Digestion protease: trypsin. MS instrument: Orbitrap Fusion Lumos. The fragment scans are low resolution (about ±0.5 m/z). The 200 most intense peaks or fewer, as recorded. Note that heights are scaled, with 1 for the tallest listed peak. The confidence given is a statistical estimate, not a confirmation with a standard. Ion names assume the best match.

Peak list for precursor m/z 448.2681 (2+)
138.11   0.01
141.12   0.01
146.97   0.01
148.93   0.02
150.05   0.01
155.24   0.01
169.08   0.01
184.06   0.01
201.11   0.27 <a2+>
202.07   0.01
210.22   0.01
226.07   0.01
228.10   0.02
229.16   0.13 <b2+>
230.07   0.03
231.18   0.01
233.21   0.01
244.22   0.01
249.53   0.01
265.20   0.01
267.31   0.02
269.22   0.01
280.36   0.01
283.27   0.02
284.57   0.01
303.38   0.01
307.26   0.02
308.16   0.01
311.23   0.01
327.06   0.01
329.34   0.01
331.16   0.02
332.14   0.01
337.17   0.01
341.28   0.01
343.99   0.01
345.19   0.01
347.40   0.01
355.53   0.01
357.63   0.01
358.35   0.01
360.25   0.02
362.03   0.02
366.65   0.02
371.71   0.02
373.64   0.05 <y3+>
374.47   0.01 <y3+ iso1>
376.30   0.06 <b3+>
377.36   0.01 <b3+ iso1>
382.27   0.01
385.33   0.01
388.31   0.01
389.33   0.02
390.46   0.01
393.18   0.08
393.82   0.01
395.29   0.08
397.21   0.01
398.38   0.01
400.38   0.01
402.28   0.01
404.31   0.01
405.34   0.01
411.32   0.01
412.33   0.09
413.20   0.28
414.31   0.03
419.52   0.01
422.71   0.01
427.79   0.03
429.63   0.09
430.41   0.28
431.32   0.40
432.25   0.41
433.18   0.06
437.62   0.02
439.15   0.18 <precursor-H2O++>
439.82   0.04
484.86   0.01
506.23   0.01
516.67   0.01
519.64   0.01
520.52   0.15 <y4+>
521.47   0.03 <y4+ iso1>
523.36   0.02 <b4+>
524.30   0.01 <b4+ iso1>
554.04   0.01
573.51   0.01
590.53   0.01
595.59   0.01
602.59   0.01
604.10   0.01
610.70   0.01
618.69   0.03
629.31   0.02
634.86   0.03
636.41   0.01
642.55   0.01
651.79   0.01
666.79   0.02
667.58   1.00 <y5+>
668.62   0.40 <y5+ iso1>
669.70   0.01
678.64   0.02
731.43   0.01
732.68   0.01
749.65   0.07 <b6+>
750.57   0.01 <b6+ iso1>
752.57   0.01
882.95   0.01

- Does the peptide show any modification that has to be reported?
  The answer is no.

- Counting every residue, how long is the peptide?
  The peptide is 7 residues long.

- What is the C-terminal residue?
  K = lysine.

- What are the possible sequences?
  DLFFLLK
P(correct): 85%

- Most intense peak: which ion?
  Ion: y5+. m/z: 667.58. Corresponds to the last 5 residues (FFLLK), charge 1+.